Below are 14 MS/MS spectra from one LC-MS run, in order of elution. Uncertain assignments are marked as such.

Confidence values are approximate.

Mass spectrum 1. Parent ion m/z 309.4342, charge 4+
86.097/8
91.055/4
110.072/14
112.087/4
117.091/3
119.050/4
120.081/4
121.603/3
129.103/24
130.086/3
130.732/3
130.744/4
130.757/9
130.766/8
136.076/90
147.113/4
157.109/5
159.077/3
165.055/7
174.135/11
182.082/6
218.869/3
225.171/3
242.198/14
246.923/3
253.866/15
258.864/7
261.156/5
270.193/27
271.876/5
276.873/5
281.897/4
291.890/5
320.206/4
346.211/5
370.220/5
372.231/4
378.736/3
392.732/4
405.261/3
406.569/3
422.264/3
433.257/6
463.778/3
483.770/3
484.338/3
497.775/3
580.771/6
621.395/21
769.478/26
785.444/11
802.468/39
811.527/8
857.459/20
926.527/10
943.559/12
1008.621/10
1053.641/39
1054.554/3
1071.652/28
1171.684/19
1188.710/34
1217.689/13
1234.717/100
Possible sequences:
  RIYHRKAKY - probable, 90%
Chemical formula: C57H91N19O12
Explained intensity: 48%
Backbone bonds with an ion: 3 of 8
Source protein: Double-strand-break repair protein rad21 homolog (RAD21, O60216)
Organism: Homo sapiens
Identified fragments:
| m/z | ion |
|---|---|
| 1234.72 | parent |
| 136.08 | immonium Y |
| 1053.64 | b8 |
| 802.47 | y6 |
| 270.19 | b2 |
| 242.20 | a2 |
| 110.07 | immonium H |
| 785.44 | y6-NH3 |
| 86.10 | immonium L/I |
| 433.26 | b3 |
| 182.08 | y1 |
| 112.09 | immonium R-NH3 |
| 484.34 | int. RKAK |
| 405.26 | a3 |
| 422.26 | int. HRK |

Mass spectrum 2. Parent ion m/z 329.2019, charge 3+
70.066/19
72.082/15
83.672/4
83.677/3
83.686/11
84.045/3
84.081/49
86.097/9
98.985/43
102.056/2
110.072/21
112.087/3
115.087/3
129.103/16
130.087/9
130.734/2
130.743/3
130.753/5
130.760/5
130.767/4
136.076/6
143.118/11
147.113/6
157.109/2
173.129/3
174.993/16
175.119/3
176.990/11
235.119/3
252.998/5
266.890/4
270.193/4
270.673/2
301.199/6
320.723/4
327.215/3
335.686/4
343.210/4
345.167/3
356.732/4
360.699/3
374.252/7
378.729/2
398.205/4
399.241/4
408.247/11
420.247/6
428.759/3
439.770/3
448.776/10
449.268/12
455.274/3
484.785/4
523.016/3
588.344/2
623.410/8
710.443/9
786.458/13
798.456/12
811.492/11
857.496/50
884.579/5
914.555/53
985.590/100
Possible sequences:
  AVRAGVREK - confident, 99%
Chemical formula: C41H76N16O12
Explained intensity: 51%
Backbone bonds with an ion: 7 of 8
Source protein: Bystin (BYSL, Q13895)
Organism: Homo sapiens
Identified fragments:
| m/z | ion |
|---|---|
| 985.59 | parent |
| 914.56 | y8 |
| 84.08 | immonium K-NH3 |
| 129.10 | y1-H2O |
| 72.08 | immonium V |
| 798.46 | y7-NH3 |
| 449.27 | y8-NH3(2+) |
| 408.25 | y7(2+) |
| 143.12 | a2 |
| 448.78 | y8-H2O(2+) |
| 710.44 | b7 |
| 130.09 | y1-NH3 |
| 147.11 | y1 |
| 420.25 | b8(2+) |
| 399.24 | y7-H2O(2+) |
| 84.05 | immonium E-H2O |
| 327.22 | b3 |
| 455.27 | b5 |
| 112.09 | immonium R-NH3 |
| 102.06 | immonium E |
| 588.34 | y5 |

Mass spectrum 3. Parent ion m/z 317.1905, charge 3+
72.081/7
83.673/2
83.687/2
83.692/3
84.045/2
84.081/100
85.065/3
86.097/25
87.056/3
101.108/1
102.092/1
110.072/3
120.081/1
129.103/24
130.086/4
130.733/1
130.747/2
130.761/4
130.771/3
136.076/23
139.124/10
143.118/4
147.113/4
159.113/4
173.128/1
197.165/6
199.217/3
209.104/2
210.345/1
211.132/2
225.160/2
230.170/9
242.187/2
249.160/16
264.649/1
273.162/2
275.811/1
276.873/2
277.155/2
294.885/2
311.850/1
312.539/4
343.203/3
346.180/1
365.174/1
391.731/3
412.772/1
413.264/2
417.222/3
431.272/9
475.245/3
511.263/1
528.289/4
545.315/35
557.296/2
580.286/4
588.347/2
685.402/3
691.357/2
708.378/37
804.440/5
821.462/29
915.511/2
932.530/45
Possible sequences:
  KLYNGRAK - confident, 99%
Chemical formula: C42H72N14O11
Explained intensity: 64%
Backbone bonds with an ion: 5 of 7
Source protein: SPRY domain-containing protein 3 (SPRYD3, Q8NCJ5)
Organism: Homo sapiens
Identified fragments:
| m/z | ion |
|---|---|
| 84.08 | immonium K-NH3 |
| 708.38 | y6 |
| 545.32 | y5 |
| 821.46 | y7 |
| 86.10 | immonium L/I |
| 129.10 | y1-H2O |
| 136.08 | immonium Y |
| 431.27 | y4 |
| 804.44 | y7-NH3 |
| 528.29 | y5-NH3 |
| 147.11 | y1 |
| 130.09 | y1-NH3 |
| 87.06 | immonium N |
| 225.16 | b2-NH3 |
| 691.36 | y6-NH3 |
| 413.26 | y4-H2O |
| 242.19 | b2 |
| 273.16 | y5(2+) |
| 346.18 | y6-NH3(2+) |
| 264.65 | y5-NH3(2+) |
| 101.11 | a1 |

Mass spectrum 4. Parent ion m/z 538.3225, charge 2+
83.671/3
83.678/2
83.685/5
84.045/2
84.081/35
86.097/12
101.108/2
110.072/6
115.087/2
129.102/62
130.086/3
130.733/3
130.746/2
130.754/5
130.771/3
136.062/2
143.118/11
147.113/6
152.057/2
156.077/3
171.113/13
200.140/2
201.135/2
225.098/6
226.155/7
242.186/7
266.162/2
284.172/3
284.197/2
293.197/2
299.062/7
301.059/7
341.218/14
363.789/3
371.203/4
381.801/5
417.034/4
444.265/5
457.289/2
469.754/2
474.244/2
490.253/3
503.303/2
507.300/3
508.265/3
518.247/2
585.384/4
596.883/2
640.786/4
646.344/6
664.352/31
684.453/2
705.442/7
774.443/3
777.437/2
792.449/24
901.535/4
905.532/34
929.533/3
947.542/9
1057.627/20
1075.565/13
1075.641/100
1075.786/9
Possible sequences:
  AVLKGVHSHK - confident, 99%
Chemical formula: C48H82N16O12
Explained intensity: 70%
Backbone bonds with an ion: 7 of 9
Source protein: Large ribosomal subunit protein uL23 (RPL23A, P62750)
Organism: Homo sapiens
Identified fragments:
| m/z | ion |
|---|---|
| 1075.64 | parent |
| 129.10 | y1-H2O |
| 84.08 | immonium K-NH3 |
| 905.53 | y8 |
| 664.35 | y6 |
| 792.45 | y7 |
| 171.11 | b2 |
| 86.10 | immonium L/I |
| 143.12 | a2 |
| 705.44 | b7 |
| 226.16 | b5-H2O(2+) |
| 646.34 | y6-H2O |
| 110.07 | immonium H |
| 147.11 | y1 |
| 444.27 | y8-H2O(2+) |
| 371.20 | y3 |
| 901.54 | a9 |
| 929.53 | b9 |
| 130.09 | y1-NH3 |
| 508.27 | y4 |
| 284.17 | y2 |
| 774.44 | y7-H2O |
| 490.25 | y4-H2O |
| 266.16 | y2-H2O |
| 284.20 | b3 |
| 101.11 | immonium K |

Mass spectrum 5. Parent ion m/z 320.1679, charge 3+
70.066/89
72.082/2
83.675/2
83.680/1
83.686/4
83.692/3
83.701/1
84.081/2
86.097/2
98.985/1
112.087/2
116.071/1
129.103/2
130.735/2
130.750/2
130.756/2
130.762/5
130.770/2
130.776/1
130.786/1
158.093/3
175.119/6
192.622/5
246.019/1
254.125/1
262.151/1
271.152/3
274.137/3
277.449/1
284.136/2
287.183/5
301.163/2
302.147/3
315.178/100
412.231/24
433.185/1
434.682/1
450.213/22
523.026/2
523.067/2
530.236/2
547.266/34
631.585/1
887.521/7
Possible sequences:
  RTGPPMGSR - confident, 99%
Chemical formula: C38H67N15O12S
Explained intensity: 83%
Backbone bonds with an ion: 5 of 8
Source protein: Eukaryotic translation initiation factor 4H (EIF4H, Q15056)
Organism: Homo sapiens
Identified fragments:
| m/z | ion |
|---|---|
| 315.18 | b3 |
| 70.07 | immonium P |
| 547.27 | y5 |
| 412.23 | b4 |
| 450.21 | y4 |
| 175.12 | y1 |
| 287.18 | a3 |
| 302.15 | y3-NH3 |
| 158.09 | b3(2+) |
| 274.14 | y5(2+) |
| 112.09 | immonium R-NH3 |
| 301.16 | y3-H2O |
| 530.24 | y5-NH3 |
| 433.19 | y4-NH3 |
| 262.15 | y2 |

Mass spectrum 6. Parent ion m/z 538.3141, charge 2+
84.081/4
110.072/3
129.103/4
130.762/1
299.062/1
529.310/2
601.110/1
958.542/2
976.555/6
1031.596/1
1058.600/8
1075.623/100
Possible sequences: no confident match

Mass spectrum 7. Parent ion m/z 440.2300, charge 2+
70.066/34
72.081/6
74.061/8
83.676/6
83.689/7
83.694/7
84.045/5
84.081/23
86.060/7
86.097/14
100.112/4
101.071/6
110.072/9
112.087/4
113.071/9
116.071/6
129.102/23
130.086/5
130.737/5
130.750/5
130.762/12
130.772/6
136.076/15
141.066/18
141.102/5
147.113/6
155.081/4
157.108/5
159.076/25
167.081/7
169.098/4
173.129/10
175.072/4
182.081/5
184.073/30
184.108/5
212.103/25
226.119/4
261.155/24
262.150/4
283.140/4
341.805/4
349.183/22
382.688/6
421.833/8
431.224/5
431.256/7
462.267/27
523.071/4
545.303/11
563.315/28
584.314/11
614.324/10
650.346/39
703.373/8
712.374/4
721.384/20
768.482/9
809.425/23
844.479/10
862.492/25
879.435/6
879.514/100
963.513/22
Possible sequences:
  GTASTLSSR - confident, 99%
Chemical formula: C34H62N12O15
Explained intensity: 32%
Backbone bonds with an ion: 6 of 8
Source protein: Tyrosine-protein kinase receptor Tie-1 (TIE1, P35590)
Organism: Homo sapiens
Identified fragments:
| m/z | ion |
|---|---|
| 650.35 | y6 |
| 563.32 | y5 |
| 462.27 | y4 |
| 159.08 | b2 |
| 212.10 | b3-H2O |
| 349.18 | y3 |
| 721.38 | y7 |
| 141.07 | b2-H2O |
| 86.10 | immonium L/I |
| 545.30 | y5-H2O |
| 74.06 | immonium T |
| 703.37 | y7-H2O |
| 157.11 | y1-H2O |
| 431.22 | parent-H2O(2+) |
| 262.15 | y2 |
| 112.09 | immonium R-NH3 |

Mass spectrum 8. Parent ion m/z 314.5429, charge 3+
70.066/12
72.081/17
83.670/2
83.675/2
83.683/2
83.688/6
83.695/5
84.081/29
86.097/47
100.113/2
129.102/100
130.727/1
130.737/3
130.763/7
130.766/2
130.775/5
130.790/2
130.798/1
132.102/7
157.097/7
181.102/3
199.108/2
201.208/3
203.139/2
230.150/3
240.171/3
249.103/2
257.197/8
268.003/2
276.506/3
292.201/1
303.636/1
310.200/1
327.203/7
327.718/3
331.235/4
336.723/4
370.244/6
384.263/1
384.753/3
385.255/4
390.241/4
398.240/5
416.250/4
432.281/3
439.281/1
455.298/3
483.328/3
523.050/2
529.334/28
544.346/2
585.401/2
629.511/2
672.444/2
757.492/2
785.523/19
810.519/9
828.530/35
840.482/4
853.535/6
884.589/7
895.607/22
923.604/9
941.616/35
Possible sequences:
  GVKKPTKAL - confident, 99%
Chemical formula: C43H80N12O11
Explained intensity: 68%
Backbone bonds with an ion: 7 of 8
Source protein: Branched-chain-amino-acid aminotransferase, cytosolic (BCAT1, P54687)
Organism: Homo sapiens
Identified fragments:
| m/z | ion |
|---|---|
| 129.10 | a2 |
| 86.10 | immonium L/I |
| 941.62 | parent |
| 84.08 | immonium K-NH3 |
| 529.33 | y5 |
| 785.52 | y7 |
| 72.08 | immonium V |
| 70.07 | immonium P |
| 810.52 | b8 |
| 257.20 | a3 |
| 884.59 | y8 |
| 157.10 | b2 |
| 327.20 | int. KPT |
| 132.10 | y1 |
| 370.24 | b7(2+) |
| 398.24 | int. PTKA |
| 331.24 | y3 |
| 230.15 | int. TK |
| 384.75 | y7-NH3(2+) |
| 432.28 | y4 |
| 455.30 | int. KKPT |
| 203.14 | y2 |
| 199.11 | int. PT |
| 384.26 | y7-H2O(2+) |

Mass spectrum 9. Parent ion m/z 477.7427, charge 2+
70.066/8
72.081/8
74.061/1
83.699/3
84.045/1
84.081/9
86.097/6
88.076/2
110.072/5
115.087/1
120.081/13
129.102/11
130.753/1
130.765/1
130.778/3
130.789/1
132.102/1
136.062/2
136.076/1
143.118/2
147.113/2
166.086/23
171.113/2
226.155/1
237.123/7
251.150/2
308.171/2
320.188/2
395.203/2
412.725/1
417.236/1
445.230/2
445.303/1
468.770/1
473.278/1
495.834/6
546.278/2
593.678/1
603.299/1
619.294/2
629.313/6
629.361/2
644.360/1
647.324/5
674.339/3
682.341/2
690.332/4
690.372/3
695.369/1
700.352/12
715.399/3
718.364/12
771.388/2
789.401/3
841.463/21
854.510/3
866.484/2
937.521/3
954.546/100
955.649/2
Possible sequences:
  VAHHTTAAF - confident, 99%
Chemical formula: C43H63N13O12
Explained intensity: 34%
Backbone bonds with an ion: 7 of 8
Source protein: 26S proteasome regulatory subunit 6B (PSMC4, P43686)
Organism: Homo sapiens
Identified fragments:
| m/z | ion |
|---|---|
| 166.09 | y1 |
| 120.08 | immonium F |
| 718.36 | b7 |
| 700.35 | b7-H2O |
| 72.08 | immonium V |
| 237.12 | y2 |
| 629.31 | b6-H2O |
| 647.32 | b6 |
| 110.07 | immonium H |
| 789.40 | b8 |
| 690.37 | a7 |
| 771.39 | b8-H2O |
| 143.12 | a2 |
| 546.28 | b5 |
| 445.23 | b4 |
| 308.17 | b3 |
| 395.20 | b8(2+) |
| 171.11 | b2 |
| 417.24 | a4 |
| 74.06 | immonium T |

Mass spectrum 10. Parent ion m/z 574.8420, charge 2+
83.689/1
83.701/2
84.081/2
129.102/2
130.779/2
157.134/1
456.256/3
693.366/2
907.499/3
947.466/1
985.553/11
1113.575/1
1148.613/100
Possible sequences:
  KIYEGAARKL - possible, 60%
Identified fragments:
| m/z | ion |
|---|---|
| 907.50 | y8 |
| 84.08 | immonium K-NH3 |

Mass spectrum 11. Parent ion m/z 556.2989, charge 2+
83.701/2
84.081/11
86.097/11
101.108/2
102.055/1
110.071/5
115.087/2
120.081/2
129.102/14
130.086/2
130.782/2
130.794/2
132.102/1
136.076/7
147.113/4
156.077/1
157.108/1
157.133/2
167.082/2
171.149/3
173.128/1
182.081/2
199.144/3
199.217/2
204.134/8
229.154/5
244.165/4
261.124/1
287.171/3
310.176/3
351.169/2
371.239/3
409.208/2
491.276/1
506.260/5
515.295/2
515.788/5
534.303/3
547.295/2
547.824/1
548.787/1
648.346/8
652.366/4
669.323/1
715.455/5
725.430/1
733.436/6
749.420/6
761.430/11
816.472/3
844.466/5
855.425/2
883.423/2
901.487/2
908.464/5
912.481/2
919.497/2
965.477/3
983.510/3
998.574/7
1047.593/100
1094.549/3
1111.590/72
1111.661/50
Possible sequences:
  RTYLNLM(+15.99)GK - probable, 90%
Chemical formula: C48H82N14O14S
Explained intensity: 41%
Backbone bonds with an ion: 5 of 8
Source protein: Plakophilin-1 (PKP1, Q13835)
Organism: Homo sapiens
Identified fragments:
| m/z | ion |
|---|---|
| 1111.59 | parent |
| 129.10 | y1-H2O |
| 86.10 | immonium L/I |
| 761.43 | b6 |
| 84.08 | immonium K-NH3 |
| 648.35 | b5 |
| 204.13 | y2 |
| 136.08 | immonium Y |
| 733.44 | a6 |
| 844.47 | b7-CH4SO |
| 908.46 | b7 |
| 147.11 | y1 |
| 287.17 | y3-CH4SO |
| 965.48 | b8 |
| 534.30 | b4 |
| 351.17 | y3 |
| 901.49 | b8-CH4SO |
| 130.09 | y1-NH3 |
| 547.30 | parent-H2O(2+) |
| 101.11 | immonium K |

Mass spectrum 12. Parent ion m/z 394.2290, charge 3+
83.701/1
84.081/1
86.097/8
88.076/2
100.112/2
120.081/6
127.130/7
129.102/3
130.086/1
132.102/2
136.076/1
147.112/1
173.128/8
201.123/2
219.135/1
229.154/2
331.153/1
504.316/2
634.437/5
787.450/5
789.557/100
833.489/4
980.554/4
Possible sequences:
  SLFSNKPFLK - probable, 90%
Chemical formula: C57H89N13O14
Explained intensity: 24%
Backbone bonds with an ion: 4 of 9
Source protein: Histone-lysine N-methyltransferase ASH1L (ASH1L, Q9NR48)
Organism: Homo sapiens
Identified fragments:
| m/z | ion |
|---|---|
| 173.13 | a2 |
| 86.10 | immonium L/I |
| 120.08 | immonium F |
| 980.55 | y8 |
| 833.49 | y7 |
| 129.10 | y1-H2O |
| 504.32 | y4 |
| 201.12 | b2 |
| 84.08 | immonium K-NH3 |
| 147.11 | y1 |
| 130.09 | y1-NH3 |

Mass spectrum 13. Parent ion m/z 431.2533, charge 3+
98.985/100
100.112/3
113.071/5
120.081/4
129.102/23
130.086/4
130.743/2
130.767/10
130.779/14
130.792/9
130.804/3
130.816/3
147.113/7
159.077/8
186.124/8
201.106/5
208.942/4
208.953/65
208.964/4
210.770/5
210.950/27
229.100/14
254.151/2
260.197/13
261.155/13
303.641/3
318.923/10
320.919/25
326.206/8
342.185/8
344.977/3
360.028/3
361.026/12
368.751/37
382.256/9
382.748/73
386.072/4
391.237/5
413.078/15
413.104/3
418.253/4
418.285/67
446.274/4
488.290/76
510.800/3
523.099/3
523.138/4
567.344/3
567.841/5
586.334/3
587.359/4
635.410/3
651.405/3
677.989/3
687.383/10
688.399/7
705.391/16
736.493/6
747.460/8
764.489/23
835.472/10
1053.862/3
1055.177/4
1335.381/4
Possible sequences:
  GTLGKFTVPMLK - confident, 99%
Chemical formula: C60H102N14O15S
Explained intensity: 25%
Backbone bonds with an ion: 9 of 11
Source protein: X-ray repair cross-complementing protein 6 (XRCC6, P12956)
Organism: Homo sapiens
Identified fragments:
| m/z | ion |
|---|---|
| 488.29 | y4 |
| 129.10 | y1-H2O |
| 705.39 | b7 |
| 260.20 | y2 |
| 835.47 | y7 |
| 687.38 | b7-H2O |
| 159.08 | b2 |
| 342.19 | int. PML |
| 147.11 | y1 |
| 688.40 | y6 |
| 391.24 | y3 |
| 446.27 | int. LGKF |
| 587.36 | y5 |
| 120.08 | immonium F |
| 130.09 | y1-NH3 |
| 510.80 | y9(2+) |
| 567.34 | y10(2+) |
| 586.33 | b6-H2O |
| 254.15 | b3-H2O |

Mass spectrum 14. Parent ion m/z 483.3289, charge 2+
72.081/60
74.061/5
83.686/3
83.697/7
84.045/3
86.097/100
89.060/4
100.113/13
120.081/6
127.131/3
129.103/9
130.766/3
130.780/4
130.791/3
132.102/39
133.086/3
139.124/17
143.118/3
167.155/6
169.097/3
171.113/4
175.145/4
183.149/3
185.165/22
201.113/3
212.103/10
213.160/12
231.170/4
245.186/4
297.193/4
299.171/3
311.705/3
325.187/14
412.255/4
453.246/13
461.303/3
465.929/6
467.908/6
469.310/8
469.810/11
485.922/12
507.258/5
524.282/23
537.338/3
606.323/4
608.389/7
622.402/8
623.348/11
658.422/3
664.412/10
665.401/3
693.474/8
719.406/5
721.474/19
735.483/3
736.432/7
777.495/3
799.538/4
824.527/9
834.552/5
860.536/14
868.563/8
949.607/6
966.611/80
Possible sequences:
  AVRPALILI - possible, 45%
  VPARALLIL - unlikely, 5%
The evidence is split between these peptides.
Identified fragments, taking the likeliest candidate:
| m/z | ion |
|---|---|
| 86.10 | immonium L/I |
| 72.08 | immonium V |
| 132.10 | y1 |
| 721.47 | b7 |
| 693.47 | a7 |
| 608.39 | b6 |
| 834.55 | b8 |
| 245.19 | y2 |
| 171.11 | b2 |
| 143.12 | a2 |

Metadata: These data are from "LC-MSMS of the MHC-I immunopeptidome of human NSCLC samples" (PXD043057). The sample analysed here came from Homo sapiens. The peptides were measured without protease digestion. Measurements were performed with orbitrap as the instrument.